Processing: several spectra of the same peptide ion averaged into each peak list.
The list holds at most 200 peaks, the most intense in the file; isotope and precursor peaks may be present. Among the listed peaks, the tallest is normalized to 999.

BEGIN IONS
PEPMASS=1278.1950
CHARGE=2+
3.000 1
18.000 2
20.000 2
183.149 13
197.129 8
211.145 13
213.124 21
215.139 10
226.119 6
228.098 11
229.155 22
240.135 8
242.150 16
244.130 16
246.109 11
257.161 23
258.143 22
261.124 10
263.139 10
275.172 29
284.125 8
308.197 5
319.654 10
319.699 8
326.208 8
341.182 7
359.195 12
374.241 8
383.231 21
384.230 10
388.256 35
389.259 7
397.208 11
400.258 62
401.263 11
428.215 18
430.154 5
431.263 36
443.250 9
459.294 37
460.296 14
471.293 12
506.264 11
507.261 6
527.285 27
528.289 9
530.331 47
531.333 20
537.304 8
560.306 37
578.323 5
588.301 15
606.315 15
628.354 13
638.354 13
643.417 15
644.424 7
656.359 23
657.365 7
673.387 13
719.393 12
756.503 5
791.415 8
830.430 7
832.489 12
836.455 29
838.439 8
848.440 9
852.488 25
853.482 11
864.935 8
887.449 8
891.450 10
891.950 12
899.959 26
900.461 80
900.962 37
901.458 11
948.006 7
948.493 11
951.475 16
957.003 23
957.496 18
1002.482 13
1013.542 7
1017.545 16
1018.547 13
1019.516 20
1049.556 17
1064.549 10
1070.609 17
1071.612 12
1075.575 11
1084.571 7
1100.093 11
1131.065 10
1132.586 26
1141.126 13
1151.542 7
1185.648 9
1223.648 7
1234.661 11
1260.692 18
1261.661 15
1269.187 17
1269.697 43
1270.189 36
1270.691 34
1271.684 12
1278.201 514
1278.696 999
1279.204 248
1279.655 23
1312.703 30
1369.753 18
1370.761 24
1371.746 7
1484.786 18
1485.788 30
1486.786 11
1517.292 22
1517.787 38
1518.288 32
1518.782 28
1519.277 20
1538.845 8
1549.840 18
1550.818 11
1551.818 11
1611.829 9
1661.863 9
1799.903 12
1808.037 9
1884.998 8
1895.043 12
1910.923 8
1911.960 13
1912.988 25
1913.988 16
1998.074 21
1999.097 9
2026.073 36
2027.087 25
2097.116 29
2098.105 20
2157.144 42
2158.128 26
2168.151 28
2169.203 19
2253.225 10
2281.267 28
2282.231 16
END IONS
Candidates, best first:
1. SSAIFIN[+0.9840]AGRGPVVDENALIAALQK - 95%
2. SSAIFINAGRGPVVDEN[+0.9840]ALIAALQK - 5%
PTMs: deamidation on N7 | Elemental formula: C113H187N31O36 | Theoretical neutral mass: 2554.3755 Da | Bonds covered: 14 of 24 | Protein match: Glyoxylate/hydroxypyruvate reductase B (ghrB, P37666) | Position in protein: 228-252 | Taxon: Escherichia coli
Peak annotations, assuming the first:
b_3-H2O	228.10
b_3	246.11
y_2-H2O	257.16
y_2-NH3	258.14
y_2	275.17
b_4-H2O	341.18
b_4	359.20
int IFI	374.24
int AALQ	384.23
y_3	388.26
y_3 iso1	389.26
int ENAL	428.22
int DENA	430.15
y_4	459.29
y_4 iso1	460.30
b_5	506.26
b_5 iso1	507.26
y_5	530.33
y_5 iso1	531.33
y_6	643.42
y_6 iso1	644.42
y_7	756.50
b_17 2+	864.94
b_18-H2O 2+	891.45
b_18-NH3 2+	891.95
b_18 2+	900.46
b_18 2+ iso1	900.96
b_18 2+ iso2	901.46
b_19-H2O 2+	948.01
b_19-NH3 2+	948.49
b_19 2+	957.00
b_19 2+ iso1	957.50
b_20 2+	1013.54
y_10	1070.61
y_10 iso1	1071.61
b_11	1075.58
b_22 2+	1084.57
b_23-NH3 2+	1132.59
b_23 2+	1141.13
y_11	1185.65
y_24 2+	1234.66
precursor-H2O 2+	1269.19
precursor-NH3 2+	1269.70
precursor-NH3 2+ iso1	1270.19
precursor-NH3 2+ iso2	1270.69
precursor 2+	1278.20
precursor 2+ iso1	1278.70
precursor 2+ iso2	1279.20
b_14	1370.76
b_14 iso1	1371.75
b_15	1485.79
b_15 iso1	1486.79
b_18	1799.90
a_19	1885.00
b_19	1912.99
b_19 iso1	1913.99
a_20	1998.07
a_20 iso1	1999.10
b_20	2026.07
b_20 iso1	2027.09
b_21	2097.12
b_21 iso1	2098.11
b_22	2168.15
a_23	2253.23
b_23	2281.27

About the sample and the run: Taxonomy: Escherichia coli. Precursors were fragmented using HCD.